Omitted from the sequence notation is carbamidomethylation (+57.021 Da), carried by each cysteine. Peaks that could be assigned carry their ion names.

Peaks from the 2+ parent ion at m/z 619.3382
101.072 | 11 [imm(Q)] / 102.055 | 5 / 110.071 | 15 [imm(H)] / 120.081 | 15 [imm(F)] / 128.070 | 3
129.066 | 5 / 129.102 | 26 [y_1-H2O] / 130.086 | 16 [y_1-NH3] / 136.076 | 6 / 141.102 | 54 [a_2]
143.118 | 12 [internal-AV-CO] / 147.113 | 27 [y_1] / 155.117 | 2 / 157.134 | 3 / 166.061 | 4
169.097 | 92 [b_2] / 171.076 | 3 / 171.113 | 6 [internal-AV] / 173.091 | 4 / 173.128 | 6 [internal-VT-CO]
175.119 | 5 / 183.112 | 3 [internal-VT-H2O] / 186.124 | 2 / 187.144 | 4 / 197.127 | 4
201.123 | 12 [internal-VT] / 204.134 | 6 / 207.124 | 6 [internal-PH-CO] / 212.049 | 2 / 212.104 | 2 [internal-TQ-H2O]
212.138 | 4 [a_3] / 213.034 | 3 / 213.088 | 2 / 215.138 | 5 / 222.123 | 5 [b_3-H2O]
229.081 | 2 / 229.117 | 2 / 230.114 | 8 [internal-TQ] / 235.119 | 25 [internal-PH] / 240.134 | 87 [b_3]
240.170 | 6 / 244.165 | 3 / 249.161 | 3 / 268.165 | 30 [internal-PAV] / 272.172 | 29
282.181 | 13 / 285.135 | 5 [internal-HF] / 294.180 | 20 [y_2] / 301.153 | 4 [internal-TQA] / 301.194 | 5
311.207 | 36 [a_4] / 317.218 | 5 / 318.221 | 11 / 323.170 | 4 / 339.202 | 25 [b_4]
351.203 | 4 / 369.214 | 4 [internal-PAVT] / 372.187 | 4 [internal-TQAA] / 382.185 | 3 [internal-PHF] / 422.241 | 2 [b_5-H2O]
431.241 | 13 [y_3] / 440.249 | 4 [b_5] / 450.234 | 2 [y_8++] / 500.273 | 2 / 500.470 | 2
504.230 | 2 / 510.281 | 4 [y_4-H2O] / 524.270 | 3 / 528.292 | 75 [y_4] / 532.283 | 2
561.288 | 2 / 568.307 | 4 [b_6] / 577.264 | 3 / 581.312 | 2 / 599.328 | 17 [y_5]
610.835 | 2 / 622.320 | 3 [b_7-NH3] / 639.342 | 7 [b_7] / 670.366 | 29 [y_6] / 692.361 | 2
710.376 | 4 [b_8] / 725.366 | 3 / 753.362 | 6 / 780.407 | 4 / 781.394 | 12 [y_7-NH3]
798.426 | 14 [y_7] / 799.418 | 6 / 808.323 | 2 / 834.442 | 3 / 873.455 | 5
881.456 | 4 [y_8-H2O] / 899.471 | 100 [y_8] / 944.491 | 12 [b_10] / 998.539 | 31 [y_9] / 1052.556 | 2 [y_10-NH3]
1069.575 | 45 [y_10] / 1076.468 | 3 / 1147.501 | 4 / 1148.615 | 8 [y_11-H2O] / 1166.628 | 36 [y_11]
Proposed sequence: APAVTQAAPHFK (99%)
PTMs: none
Chemical formula: C57H88N16O15
Matched intensity: 82%
Source protein: Thioredoxin-dependent peroxide reductase, mitochondrial (prdx3, Q5BJB9)
Species: Danio rerio
Precursor neutral mass: 1236.662 Da
Order taken from the database: none

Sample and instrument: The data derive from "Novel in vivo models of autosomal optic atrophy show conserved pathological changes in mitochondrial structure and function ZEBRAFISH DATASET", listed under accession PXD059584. Species: Danio rerio. Recorded for this sample: material: larval heads. Digestion of the proteins employed trypsin. MS/MS acquired on Q Exactive. Multiply charged fragments may be listed at their singly charged m/z, since the data were charge-deconvoluted.